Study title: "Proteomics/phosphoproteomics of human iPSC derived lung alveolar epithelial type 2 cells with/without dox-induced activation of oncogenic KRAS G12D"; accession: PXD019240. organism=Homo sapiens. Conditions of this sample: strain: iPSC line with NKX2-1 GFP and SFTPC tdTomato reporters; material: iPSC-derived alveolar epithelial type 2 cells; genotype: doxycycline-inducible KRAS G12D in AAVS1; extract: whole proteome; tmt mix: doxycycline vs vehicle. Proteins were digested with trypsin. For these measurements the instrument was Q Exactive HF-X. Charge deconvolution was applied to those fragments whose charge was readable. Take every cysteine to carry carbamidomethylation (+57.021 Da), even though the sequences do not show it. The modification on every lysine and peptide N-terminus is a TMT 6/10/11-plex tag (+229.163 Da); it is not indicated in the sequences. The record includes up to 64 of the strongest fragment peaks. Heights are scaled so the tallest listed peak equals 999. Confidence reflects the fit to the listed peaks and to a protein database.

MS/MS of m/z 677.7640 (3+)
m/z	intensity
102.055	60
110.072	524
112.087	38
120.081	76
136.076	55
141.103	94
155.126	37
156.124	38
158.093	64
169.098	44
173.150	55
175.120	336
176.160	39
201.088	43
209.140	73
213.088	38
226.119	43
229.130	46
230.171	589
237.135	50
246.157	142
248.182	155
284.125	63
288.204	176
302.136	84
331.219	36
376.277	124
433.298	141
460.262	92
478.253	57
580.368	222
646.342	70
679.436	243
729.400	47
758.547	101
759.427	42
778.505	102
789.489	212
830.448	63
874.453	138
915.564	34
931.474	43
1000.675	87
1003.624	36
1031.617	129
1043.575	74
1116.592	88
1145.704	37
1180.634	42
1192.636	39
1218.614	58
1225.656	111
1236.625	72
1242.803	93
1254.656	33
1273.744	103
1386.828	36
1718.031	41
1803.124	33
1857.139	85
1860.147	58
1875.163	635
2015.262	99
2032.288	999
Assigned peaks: imm. E = 102.055, imm. R-NH3 = 112.087, y(1)-NH3 = 158.093, y(1) = 175.120, intact tag = 230.171, y(4) = 758.547, b(3) = 789.489, y(6) = 1000.675, a(5) = 1003.624, b(5) = 1031.617, y(8) = 1242.803, b(7) = 1273.744, b(8) = 1386.828
Best hit: KSDLEIELLKR
Est. probability: 0.99
Next best: none
PTMs: only the fixed ones
Chemical formula: C83[13C]12H166N19[15N]3O25
Calculated mass: 2030.2708 Da
Error: -0.3 ppm
Bonds covered: 5 of 10
Taxon: Homo sapiens
Observed mass: 2030.270 Da